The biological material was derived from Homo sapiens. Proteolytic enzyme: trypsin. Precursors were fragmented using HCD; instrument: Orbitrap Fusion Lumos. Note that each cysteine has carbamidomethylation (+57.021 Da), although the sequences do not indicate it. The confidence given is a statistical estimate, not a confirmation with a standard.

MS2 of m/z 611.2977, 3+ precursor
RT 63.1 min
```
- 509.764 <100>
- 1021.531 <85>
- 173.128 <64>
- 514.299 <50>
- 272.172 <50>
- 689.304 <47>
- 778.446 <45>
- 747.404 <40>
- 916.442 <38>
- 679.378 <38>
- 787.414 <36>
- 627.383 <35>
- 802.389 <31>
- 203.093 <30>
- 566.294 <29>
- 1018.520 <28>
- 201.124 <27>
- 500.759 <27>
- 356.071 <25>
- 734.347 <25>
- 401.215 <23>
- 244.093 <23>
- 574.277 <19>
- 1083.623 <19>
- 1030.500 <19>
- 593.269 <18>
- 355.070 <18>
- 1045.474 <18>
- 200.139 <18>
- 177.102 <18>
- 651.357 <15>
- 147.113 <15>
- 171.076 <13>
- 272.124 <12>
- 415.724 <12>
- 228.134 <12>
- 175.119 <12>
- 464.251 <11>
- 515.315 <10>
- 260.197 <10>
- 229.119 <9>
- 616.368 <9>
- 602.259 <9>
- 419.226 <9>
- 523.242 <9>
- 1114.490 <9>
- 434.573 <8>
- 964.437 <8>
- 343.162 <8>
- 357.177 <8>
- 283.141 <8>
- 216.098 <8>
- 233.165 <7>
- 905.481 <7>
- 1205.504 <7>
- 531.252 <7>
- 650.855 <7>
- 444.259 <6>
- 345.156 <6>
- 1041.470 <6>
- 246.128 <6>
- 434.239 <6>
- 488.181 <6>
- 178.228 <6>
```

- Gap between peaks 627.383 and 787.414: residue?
  The separation is 160.031, consistent with cysteine (C) with carbamidomethylation at residue mass 160.031.

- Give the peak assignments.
  y1 (175.119), y2 (272.172), y3 (401.215), y4 (514.299), y5 (627.383), y6 (787.414), y8 (1030.500), b5 (574.277), b6 (689.304), b6^2 (345.156), b7 (802.389), b9 (1045.474), b9^2 (523.242), b10 (1205.504), parent^2 (916.442), internal DIN (343.162), internal INE (357.177)

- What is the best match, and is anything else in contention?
  GRTCVDINECLLEPR
Estimated confidence: confident, 99%
Lower-ranked matches: none

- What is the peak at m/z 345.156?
  Ion b6^2 is the peak at m/z 345.156: the first 6 residues (GRTCVD), charge 2+.

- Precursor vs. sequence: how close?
  The calculated m/z equals 611.2978; accordingly, the error equals -0.2 ppm.

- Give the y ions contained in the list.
  y1, y2, y3, y4, y5, y6 and y8.

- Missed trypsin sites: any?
  1, namely after R2.